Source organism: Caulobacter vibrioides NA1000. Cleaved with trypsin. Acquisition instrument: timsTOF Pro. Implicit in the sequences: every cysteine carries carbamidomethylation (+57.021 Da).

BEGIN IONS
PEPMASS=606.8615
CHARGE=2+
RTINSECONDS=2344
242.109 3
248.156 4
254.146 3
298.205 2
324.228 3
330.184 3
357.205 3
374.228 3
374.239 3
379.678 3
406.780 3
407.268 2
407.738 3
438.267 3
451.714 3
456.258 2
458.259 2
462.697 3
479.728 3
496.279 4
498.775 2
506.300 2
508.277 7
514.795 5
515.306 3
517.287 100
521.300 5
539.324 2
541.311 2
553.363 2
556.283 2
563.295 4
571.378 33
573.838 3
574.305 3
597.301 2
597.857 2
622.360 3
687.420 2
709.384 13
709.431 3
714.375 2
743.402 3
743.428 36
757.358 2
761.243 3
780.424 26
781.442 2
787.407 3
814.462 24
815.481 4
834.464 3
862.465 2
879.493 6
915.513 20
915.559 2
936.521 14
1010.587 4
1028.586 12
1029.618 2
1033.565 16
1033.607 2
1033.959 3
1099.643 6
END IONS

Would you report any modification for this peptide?
Negative.

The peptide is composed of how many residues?
Residues: 12.

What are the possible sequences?
IALTAGDPLLTK (prob. 0.99)

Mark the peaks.
  743.428 y7+
  571.378 y5+
  814.462 y8+
  915.513 y9+
  1028.586 y10+
  1099.643 y11+
  514.795 y10++
  248.156 y2+
  1010.587 y10-H2O+
  407.738 y8++
  324.228 PLL internal
  834.464 b9-H2O+
  597.857 p-H2O++
  541.311 y11-H2O++
  458.259 y9++
  553.363 y5-H2O+

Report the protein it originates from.
Bifunctional enzyme IspD/IspF (ispDF, B8GW85), residues 194 to 205.

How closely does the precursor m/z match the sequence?
The m/z calculates to 606.8635, so the error is -3.4 ppm.

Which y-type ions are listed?
y2, y5, y7, y8, y9, y10 and y11.

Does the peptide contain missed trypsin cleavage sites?
None.